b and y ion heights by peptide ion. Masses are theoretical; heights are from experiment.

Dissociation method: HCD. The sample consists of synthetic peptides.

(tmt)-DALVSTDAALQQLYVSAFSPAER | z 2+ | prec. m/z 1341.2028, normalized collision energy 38
175.1190 = 24 y(1)
304.1616 = 2 y(2)
345.1971 = 49 b(1)
375.1987 = 1 y(3)
416.2343 = 72 b(2)
472.2514 = 20 y(4)
529.3184 = 100 b(3)
559.2834 = 14 y(5)
628.3867 = 53 b(4)
706.3519 = 8 y(6)
715.4188 = 18 b(5)
777.3890 = 7 y(7)
816.4664 = 5 b(6)
864.4210 = 17 y(8)
931.4934 = 37 b(7)
963.4894 = 8 y(9)
1002.5305 = 16 b(8)
1073.5676 = 20 b(9)
1126.5527 = 10 y(10)
1186.6517 = 8 b(10)
1239.6368 = 6 y(11)
1314.7102 = 4 b(11)
1367.6954 = 4 y(12)
1442.7688 = 3 b(12)
1495.7540 = 4 y(13)
1555.8529 = 2 b(13)
1608.8380 = 3 y(14)
1679.8751 = 2 y(15)
1750.9122 = 4 y(16)
1966.9869 = 1 y(18)

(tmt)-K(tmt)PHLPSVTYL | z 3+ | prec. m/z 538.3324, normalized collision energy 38
132.1019 = 16 y(1)
294.2177 = 2 b(1)++
295.1652 = 17 y(2)
411.2735 = 56 b(3)++
467.8156 = 100 b(4)++
495.2813 = 1 y(4)
516.3419 = 8 b(5)++
559.8580 = 46 b(6)++
587.4281 = 16 b(1)
609.3922 = 24 b(7)++
659.9160 = 14 b(8)++
741.4477 = 2 b(9)++
821.5398 = 8 b(3)
934.6238 = 7 b(4)

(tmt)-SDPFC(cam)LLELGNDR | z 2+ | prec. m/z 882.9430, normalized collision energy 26
175.1190 = 18 y(1)
317.2022 = 6 b(1)
432.2292 = 100 b(2)
461.2103 = 5 y(4)
574.2944 = 12 y(5)
676.3503 = 2 b(4)
703.3369 = 4 y(6)
816.4210 = 4 y(7)
836.3810 = 3 b(5)
929.5051 = 3 y(8)
949.4651 = 5 b(6)
1062.5492 = 6 b(7)
1089.5358 = 3 y(9)
1191.5917 = 13 b(8)
1304.6758 = 5 b(9)
1333.6569 = 76 y(11)
1448.6838 = 5 y(12)
1590.7671 = 11 b(12)

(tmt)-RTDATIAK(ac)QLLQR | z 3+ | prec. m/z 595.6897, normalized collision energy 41
175.1190 = 39 y(1)
193.6393 = 4 b(1)++
244.1631 = 3 b(2)++
301.6766 = 100 b(3)++
303.1775 = 13 y(2)
337.1952 = 11 b(4)++
386.2713 = 5 b(1)
387.7190 = 34 b(5)++
416.2616 = 19 y(3)
444.2610 = 18 b(6)++
479.7796 = 14 b(7)++
529.3456 = 31 y(4)
564.8323 = 19 b(8)++
602.3459 = 10 b(3)
628.8616 = 24 b(9)++
657.4042 = 35 y(5)
673.3831 = 6 b(4)
685.4037 = 4 b(10)++
774.4307 = 14 b(5)
827.5098 = 24 y(6)
887.5148 = 7 b(6)
898.5469 = 38 y(7)
958.5519 = 11 b(7)
1011.6309 = 6 y(8)
1112.6786 = 2 y(9)
1128.6575 = 5 b(8)
1183.7157 = 8 y(10)

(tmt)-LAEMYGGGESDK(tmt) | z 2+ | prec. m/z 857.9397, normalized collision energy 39
343.2543 = 60 b(1)
376.2757 = 100 y(1)
414.2914 = 45 b(2)
491.3027 = 9 y(2)
543.3340 = 92 b(3)
578.3347 = 25 y(3)
674.3745 = 42 b(4)
707.3773 = 10 y(4)
764.3987 = 10 y(5)
821.4202 = 16 y(6)
837.4378 = 19 b(5)
878.4417 = 41 y(7)
894.4592 = 14 b(6)
951.4807 = 10 b(7)
1008.5022 = 8 b(8)
1041.5050 = 20 y(8)
1137.5448 = 11 b(9)
1172.5455 = 18 y(9)
1301.5881 = 7 y(10)
1339.6038 = 18 b(11)
1372.6252 = 21 y(11)

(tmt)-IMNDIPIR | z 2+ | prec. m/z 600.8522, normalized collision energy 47
175.1190 = 73 y(1)
288.2030 = 5 y(2)
343.2543 = 34 b(1)
385.2558 = 38 y(3)
474.2948 = 21 b(2)
498.3398 = 68 y(4)
588.3377 = 17 b(3)
613.3668 = 3 y(5)
703.3646 = 100 b(4)
816.4487 = 5 b(5)
858.4502 = 5 y(7)

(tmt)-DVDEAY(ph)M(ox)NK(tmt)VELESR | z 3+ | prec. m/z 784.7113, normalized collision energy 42
175.1190 = 45 y(1)
262.1510 = 100 y(2)
345.1971 = 66 b(1)
391.1936 = 10 y(3)
444.2656 = 20 b(2)
504.2776 = 21 y(4)
545.3269 = 3 y(7)++
559.2925 = 77 b(3)
602.3484 = 8 y(8)++
633.3203 = 12 y(5)
688.3351 = 33 b(4)
732.3887 = 12 y(6)
759.3722 = 32 b(5)
1002.4019 = 6 b(6)